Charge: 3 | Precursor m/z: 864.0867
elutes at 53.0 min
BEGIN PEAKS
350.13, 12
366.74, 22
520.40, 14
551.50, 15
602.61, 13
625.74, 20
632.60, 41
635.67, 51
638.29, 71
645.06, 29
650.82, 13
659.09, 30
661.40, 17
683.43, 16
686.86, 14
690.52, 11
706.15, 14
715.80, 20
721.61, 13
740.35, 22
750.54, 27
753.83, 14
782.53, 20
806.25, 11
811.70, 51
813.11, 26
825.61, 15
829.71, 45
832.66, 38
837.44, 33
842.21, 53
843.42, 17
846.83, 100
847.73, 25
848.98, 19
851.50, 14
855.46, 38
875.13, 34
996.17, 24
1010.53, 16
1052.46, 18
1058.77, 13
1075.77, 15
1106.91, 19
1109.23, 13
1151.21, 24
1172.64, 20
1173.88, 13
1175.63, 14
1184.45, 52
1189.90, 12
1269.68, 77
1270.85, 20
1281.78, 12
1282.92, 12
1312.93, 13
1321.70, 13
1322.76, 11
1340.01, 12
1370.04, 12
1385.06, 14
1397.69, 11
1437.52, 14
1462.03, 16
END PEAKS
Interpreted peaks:
y5 632.60
y9 1075.77
y10 1172.64
y11 1269.68
y11++ 635.67
b7 740.35
b14 1321.70
b14++ 661.40
y11 M+1 1270.85
b14 M+1 1322.76
Peptide matches:
  SHVEDGDVAGSPAVPPAEQDPM(ox)KLK	90%
Modifications: oxidation on M22
Molecular formula: C110H176N30O40S
Monoisotopic mass: 2589.2381 Da
Precursor mass error: +0.1 ppm
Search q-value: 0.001
Protein: Ribosome-binding protein 1 (Rrbp1, Q99PL5)
Residues: 1462-1486
Species: Mus musculus
Precursor neutral mass: 2589.238 Da

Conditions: Organism(s): Mus musculus. RNA pull-down to identify proteins binding the lncRNA Pax6os1 in the mouse insulinoma beta cell line MIN6. In vitro transcribed aptamer-tagged Pax6os1 or a control Slc16a1 3' UTR RNA was incubated with heavy or light SILAC-labelled MIN6 lysates respectively, and the eluates were mixed and analysed in two replicate sets. Recorded for this sample: strain: MIN6; material: cell lysate; treatment: RNA pull-down; bait: Pax6os1 (heavy) mixed with Slc16a1 3' UTR control (light). The protein sample was treated with trypsin for digestion. Mass spectrometer Orbitrap Fusion, fragmentation CID. Fragment m/z values are accurate only to about 0.5.